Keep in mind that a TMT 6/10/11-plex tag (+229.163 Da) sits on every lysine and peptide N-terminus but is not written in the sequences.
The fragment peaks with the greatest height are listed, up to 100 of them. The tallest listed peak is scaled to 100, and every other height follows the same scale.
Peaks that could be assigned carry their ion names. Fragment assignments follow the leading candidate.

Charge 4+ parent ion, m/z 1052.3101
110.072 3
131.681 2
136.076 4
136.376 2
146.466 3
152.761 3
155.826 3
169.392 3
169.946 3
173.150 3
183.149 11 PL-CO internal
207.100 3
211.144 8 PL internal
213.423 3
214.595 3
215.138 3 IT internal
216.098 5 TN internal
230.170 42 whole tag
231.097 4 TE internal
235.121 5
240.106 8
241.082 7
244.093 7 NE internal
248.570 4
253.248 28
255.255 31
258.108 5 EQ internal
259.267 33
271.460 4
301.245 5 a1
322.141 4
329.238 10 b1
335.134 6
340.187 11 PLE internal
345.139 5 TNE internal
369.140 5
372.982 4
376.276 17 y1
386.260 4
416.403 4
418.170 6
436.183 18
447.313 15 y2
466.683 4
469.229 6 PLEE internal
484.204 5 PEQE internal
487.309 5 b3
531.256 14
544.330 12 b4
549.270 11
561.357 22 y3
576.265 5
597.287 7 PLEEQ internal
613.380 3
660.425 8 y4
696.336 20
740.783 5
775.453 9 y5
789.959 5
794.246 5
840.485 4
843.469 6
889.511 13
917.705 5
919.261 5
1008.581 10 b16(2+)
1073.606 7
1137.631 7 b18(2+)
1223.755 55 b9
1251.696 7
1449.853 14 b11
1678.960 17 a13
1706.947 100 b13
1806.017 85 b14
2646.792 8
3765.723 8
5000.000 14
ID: VSAGPGPAKPEQEVPLEEQVTNEITEENDVNAK
Reliability: 90%
PTMs: only the fixed ones; Formula: C173[13C]12H300N43[15N]3O64; Intensity explained: 59%; Backbone bonds with an ion: 14 of 32; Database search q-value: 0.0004; Neutral mass: 4205.211 Da; Residues whose order the peaks leave open: S2-A3, P5-K9, P10-E11, Q12-E13, P15-L16, Q19-N28

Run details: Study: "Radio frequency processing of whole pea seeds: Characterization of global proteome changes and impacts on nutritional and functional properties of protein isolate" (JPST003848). Sample: Lathyrus oleraceus subsp. oleraceus. Sample conditions: material: seed protein isolate. The proteins were cleaved with trypsin. Measurements were performed with Q Exactive as the instrument.